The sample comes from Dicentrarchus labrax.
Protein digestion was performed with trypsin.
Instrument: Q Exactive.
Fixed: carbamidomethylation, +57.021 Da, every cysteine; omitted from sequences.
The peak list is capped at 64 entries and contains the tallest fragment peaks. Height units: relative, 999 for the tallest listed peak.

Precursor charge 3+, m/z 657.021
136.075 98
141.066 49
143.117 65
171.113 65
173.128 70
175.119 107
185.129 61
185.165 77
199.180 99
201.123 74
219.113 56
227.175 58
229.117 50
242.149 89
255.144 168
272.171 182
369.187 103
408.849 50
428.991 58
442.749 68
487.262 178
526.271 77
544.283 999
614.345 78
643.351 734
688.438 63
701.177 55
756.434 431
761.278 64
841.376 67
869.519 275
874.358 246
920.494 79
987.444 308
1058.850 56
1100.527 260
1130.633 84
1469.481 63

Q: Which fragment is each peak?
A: 175.119 = y1 +R, 272.171 = y2 +P, 487.262 = y4 +TN, 544.283 = y5 +G, 643.351 = y6 +V, 756.434 = y7 +L, 869.519 = y8 +L, 185.129 = b2 +IA, 242.149 = b3 +G, 874.358 = b8, 987.444 = b9 +L, 1100.527 = b10 +L, 255.144 = y2-NH3, 369.187 = y3-NH3, 526.271 = y5-H2O, 143.117 = internal GI-CO, 171.113 = internal GI, 199.180 = internal LL-CO, 201.123 = internal DL-CO, 227.175 = internal LL, 229.117 = internal DL

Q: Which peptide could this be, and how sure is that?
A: IAGIEDCDLLLLVGTNPR
Certainty: firm, 99%

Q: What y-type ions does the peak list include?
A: y1, y2, y4, y5, y6, y7 and y8.

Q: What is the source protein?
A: NADH-ubiquinone oxidoreductase 75 kDa subunit, mitochondrial (A0A8C4P134), residues 408 to 425; number of other genes with the same peptide: 1.

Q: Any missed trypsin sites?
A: Zero.

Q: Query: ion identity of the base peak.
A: The identity of the m/z 544.283 peak is y5: the last 5 residues (GTNPR), charge 1+.